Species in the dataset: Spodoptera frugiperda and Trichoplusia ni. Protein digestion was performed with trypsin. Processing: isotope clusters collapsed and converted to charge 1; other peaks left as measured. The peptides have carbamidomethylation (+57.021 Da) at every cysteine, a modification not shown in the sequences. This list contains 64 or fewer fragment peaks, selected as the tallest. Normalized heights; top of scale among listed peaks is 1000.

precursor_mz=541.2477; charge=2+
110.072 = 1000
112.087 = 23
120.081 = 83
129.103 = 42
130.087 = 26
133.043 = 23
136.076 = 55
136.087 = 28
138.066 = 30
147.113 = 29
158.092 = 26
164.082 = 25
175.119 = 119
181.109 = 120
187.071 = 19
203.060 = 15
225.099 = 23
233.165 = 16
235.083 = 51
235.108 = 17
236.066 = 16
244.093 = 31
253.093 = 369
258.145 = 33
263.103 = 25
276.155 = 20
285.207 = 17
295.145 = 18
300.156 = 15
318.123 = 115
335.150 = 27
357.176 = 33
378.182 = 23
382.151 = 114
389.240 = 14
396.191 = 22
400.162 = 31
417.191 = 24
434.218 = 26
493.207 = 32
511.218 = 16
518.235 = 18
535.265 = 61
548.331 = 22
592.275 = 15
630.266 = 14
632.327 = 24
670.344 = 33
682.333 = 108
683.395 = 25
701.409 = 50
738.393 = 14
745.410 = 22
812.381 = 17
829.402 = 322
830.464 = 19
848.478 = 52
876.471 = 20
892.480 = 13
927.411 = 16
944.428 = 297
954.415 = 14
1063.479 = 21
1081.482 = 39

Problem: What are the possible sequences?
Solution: HDFFTVCR
Conf.: confident

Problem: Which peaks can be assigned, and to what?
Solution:
110.072,H immonium
112.087,R-NH3 immonium
120.081,F immonium
133.043,C(cam) immonium
158.092,y1-NH3
175.119,y1
225.099,a2
235.083,b2-H2O
235.108,internal-DF-CO
253.093,b2
263.103,internal-DF
295.145,internal-FF
318.123,y2-NH3
335.150,y2
378.182,internal-FFT-H2O
382.151,b3-H2O
396.191,internal-FFT
400.162,b3
417.191,y3-NH3
434.218,y3
511.218,internal-DFFT
518.235,y4-NH3
535.265,y4
630.266,b5-H2O
682.333,y5
812.381,y6-NH3
829.402,y6
927.411,y7-NH3
944.428,y7
1081.482,p